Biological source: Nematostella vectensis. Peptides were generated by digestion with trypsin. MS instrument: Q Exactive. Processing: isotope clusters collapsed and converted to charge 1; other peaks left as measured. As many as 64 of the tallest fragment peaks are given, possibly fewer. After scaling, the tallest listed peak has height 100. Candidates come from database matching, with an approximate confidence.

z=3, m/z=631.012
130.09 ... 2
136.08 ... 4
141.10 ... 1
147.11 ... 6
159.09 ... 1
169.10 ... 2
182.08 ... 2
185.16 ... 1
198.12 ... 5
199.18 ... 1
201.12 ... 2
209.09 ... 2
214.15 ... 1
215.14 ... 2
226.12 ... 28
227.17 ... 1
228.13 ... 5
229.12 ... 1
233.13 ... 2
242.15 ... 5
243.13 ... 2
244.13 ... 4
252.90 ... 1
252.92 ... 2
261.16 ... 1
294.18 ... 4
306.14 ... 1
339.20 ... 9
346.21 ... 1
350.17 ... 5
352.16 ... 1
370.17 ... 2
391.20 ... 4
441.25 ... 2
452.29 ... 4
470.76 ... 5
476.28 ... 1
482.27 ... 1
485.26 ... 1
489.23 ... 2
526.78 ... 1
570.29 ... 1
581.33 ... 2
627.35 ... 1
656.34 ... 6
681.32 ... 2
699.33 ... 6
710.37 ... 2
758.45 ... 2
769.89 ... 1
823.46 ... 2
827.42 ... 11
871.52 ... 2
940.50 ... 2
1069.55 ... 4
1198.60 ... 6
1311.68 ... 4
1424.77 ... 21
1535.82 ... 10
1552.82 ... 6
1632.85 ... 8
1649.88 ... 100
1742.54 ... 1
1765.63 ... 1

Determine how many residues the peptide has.
Residues: 16.

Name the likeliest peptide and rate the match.
AGLPQLLEEIKEEFFK, 99%

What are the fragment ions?
130.09 = y1-NH3, 147.11 = y1, 198.12 = int PQ-CO, 199.18 = int LL-CO, 214.15 = a3, 215.14 = int LE-CO, 226.12 = int PQ, 227.17 = int LL, 242.15 = b3, 243.13 = int LE, 294.18 = y2, 339.20 = b4, 350.17 = y5++, 441.25 = y3, 452.29 = int LPQL, 470.76 = y7++, 485.26 = int LLEE, 570.29 = y4, 581.33 = int PQLLE, 656.34 = y10++, 681.32 = y5-H2O, 699.33 = y5, 710.37 = int PQLLEE, 827.42 = y6, 940.50 = y7, 1069.55 = y8, 1198.60 = y9, 1311.68 = y10, 1424.77 = y11, 1552.82 = y12, 1632.85 = y13-NH3, 1649.88 = y13

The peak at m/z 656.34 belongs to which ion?
Peak m/z 656.34 -> y10++: the last 10 residues (LEEIKEEFFK), charge 2+.